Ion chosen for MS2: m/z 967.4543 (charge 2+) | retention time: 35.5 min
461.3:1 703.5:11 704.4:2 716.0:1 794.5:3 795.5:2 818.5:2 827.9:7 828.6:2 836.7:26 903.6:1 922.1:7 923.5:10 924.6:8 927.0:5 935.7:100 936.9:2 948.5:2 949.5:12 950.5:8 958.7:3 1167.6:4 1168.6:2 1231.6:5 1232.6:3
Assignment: M[Oxidation]DQLPTREEDIEQASR [90%]
Calculated mass: 1932.8847 Da
Explained intensity: 22%
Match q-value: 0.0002
Organism: Acidithiobacillus caldus
Explained peaks: 461.3 y(4); 703.5 y(6); 704.4 y(6) iso1; 818.5 y(7); 836.7 y(14)(2+); 958.7 parent-H2O(2+); 1231.6 b(10)

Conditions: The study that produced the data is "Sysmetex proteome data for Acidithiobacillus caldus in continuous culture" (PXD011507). Material from Acidithiobacillus caldus was analysed. The sample: strain: DSM 8584; genome: GCF_000175575.2; setting: axenic continuous culture, 38 °C; medium: Mackintosh basal salt medium with 5 mM potassium tetrathionate, pH 2.0. The proteins underwent trypsin digestion. Spectra were recorded on LTQ Orbitrap Elite using CID fragmentation. The fragment scans are low resolution (about ±0.5 m/z).